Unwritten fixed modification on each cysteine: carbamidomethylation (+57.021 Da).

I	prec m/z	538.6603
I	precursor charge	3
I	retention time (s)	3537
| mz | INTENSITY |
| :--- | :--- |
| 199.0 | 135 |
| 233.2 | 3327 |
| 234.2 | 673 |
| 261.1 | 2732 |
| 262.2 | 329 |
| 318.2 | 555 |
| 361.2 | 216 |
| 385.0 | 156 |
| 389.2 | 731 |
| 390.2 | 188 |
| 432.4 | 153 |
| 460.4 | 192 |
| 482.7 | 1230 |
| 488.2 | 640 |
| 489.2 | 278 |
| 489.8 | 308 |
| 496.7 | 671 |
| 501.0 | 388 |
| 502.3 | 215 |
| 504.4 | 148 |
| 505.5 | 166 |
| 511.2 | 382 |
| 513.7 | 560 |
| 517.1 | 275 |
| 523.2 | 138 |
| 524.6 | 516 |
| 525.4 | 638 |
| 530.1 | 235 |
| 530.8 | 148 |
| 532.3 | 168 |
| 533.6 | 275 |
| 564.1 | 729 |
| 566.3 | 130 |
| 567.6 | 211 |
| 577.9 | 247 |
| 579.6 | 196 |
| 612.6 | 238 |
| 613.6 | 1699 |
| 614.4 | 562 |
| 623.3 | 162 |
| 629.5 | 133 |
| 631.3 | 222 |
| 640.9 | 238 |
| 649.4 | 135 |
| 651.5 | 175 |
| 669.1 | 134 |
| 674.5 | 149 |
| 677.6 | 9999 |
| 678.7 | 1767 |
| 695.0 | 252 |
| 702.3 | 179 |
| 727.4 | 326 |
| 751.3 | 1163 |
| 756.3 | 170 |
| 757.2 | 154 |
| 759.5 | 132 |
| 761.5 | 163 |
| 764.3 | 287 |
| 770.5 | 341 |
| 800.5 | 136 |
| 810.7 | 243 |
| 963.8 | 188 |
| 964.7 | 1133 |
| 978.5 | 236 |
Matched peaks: 613.6 (y12++), 677.6 (y14++ +GA), 751.3 (y15++ +F), 261.1 (b2 +LF), 318.2 (b3 +G), 389.2 (b4 +A), 488.2 (b5 +V), 233.2 (a2), 390.2 (b4 isotope), 489.2 (b5 isotope)
Sequence: LFGAVTPADIALAVKK, probability 0.99
Modified residues: none
Chemical formula: C76H128N18O20
Monoisotopic mass: 1612.9552 Da
Bond coverage: 5 of 15
Residues whose order the peaks leave open: T6-K16

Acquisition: The material is from Cutibacterium granulosum DSM 20700. Enzymatic digestion was performed using trypsin. For these measurements the instrument was Orbitrap Fusion Lumos and fragmentation was done by CID. Fragment m/z values are accurate only to about 0.5.